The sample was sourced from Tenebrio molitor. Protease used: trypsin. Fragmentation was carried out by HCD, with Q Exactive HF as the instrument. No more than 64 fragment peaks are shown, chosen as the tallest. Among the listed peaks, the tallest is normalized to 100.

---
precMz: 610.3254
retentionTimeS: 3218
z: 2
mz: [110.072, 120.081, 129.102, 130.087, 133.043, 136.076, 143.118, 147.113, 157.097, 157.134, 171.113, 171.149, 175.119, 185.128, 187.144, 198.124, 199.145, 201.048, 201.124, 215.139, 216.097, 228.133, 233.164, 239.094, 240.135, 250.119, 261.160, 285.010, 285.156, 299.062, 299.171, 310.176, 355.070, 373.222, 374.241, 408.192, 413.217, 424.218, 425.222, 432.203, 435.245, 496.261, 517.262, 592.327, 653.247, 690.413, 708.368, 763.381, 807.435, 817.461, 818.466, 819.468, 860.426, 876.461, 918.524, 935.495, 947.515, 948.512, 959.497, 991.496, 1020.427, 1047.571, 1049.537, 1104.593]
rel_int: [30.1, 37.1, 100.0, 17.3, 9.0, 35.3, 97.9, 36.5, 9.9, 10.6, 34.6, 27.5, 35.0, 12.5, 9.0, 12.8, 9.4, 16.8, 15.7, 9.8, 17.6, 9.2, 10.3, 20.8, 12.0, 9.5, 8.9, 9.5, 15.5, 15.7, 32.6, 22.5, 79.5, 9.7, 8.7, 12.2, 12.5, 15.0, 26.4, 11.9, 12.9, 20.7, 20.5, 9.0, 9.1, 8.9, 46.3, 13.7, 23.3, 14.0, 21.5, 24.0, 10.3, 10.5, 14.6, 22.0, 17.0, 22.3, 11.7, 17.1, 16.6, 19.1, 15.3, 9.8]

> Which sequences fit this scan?
(+57.02)-LNQVSFTPTR
Reliability: probable, 90%
Competing matches: n/a

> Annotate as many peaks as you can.
175.119  y1
373.222  y3
708.368  y6
807.435  y7
935.495  y8
1049.537  y9
171.113  b1
285.156  b2
413.217  b3
143.118  a1
120.081  F immonium

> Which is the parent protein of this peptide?
Cytochrome c oxidase subunit 2 (COX2, A0A075CDH3), residues 179 to 188.

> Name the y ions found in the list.
y1, y3, y6, y7, y8 and y9.

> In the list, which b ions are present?
b1, b2 and b3.